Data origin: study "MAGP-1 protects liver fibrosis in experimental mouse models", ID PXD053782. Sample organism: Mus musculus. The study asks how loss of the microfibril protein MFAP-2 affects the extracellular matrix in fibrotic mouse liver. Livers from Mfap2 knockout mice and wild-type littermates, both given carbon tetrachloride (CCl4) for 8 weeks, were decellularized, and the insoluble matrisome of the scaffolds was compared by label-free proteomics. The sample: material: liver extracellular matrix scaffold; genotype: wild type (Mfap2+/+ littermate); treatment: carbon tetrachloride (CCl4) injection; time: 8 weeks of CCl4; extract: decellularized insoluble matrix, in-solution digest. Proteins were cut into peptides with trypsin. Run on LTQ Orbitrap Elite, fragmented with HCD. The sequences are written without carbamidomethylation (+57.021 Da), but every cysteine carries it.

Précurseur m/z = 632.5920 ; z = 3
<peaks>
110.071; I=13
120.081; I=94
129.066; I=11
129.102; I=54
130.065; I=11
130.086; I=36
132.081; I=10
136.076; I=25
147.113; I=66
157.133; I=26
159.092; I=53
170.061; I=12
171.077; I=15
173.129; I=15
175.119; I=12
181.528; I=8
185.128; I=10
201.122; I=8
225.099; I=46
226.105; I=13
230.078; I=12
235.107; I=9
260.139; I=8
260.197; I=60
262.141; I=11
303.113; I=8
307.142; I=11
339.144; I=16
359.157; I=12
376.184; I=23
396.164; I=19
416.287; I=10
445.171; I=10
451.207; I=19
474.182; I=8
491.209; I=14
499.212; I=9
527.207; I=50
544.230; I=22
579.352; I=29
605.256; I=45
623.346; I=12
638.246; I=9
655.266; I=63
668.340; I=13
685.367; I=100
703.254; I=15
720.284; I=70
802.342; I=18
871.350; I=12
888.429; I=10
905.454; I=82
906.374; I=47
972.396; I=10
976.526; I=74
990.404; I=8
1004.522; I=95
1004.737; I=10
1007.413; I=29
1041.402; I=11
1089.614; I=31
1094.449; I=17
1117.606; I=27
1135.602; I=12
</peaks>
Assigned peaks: 147.113 -> y1 +K, 262.141 -> y2 +D, 376.184 -> y3 +N, 491.209 -> y4 +D, 605.256 -> y5 +N, 720.284 -> y6 +D, 906.374 -> y7 +W, 1007.413 -> y8 +T, 1094.449 -> y9 +S, 225.099 -> b2 +SH, 339.144 -> b3 +N, 396.164 -> b4 +G, 527.207 -> b5 +M, 655.266 -> b6 +Q, 802.342 -> b7 +F, 990.404 -> b9 +ST, 129.102 -> y1-18, 130.086 -> y1-17, 359.157 -> y3-17, 474.182 -> y4-17, 703.254 -> y6-17, 445.171 -> y7-17^2+, 638.246 -> b6-17, 871.350 -> b8-18, 972.396 -> b9-18, 499.212 -> a5, 230.078 -> DN internal, 303.113 -> NGM internal, 110.071 -> H immonium, 120.081 -> F immonium, 159.092 -> W immonium
Top hit: SHNGMQFSTWDNDNDK
P(correct): 0.99
Mods: none
Chemical formula: C78H110N24O30S
Monoisotopic mass: 1894.7540 Da
Explained intensity: 52%
Bonds covered: 14 of 15
Protein match: Fibrinogen gamma chain (Fgg, Q8VCM7)
Location: 331-346
Neutral mass: 1894.754 Da